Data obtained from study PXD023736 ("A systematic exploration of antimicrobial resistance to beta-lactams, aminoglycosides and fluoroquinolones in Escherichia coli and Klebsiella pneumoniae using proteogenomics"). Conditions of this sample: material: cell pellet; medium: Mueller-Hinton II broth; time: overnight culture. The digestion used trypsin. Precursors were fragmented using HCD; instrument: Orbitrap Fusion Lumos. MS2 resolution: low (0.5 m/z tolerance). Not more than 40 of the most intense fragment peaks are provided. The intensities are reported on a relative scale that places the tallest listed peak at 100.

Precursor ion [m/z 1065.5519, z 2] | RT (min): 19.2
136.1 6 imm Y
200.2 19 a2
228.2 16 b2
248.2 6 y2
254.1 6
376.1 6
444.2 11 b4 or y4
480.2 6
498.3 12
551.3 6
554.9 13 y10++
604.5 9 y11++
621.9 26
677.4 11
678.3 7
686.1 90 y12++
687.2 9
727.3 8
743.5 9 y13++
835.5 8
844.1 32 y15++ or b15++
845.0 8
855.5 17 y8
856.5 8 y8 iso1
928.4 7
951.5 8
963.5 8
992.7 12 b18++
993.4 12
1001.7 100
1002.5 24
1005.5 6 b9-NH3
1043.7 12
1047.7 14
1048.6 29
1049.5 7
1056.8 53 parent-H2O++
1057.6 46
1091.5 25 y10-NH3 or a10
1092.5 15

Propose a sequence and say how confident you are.
NLSESNDYVPRPASRPVTK [secure]

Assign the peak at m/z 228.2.
m/z 228.2 is identified as b2, representing the first 2 residues (NL), charge 1+.

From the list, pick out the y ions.
y2, y8, y10, y11, y12 and y13.

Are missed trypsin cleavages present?
None.

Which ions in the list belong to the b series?
b2 and b18.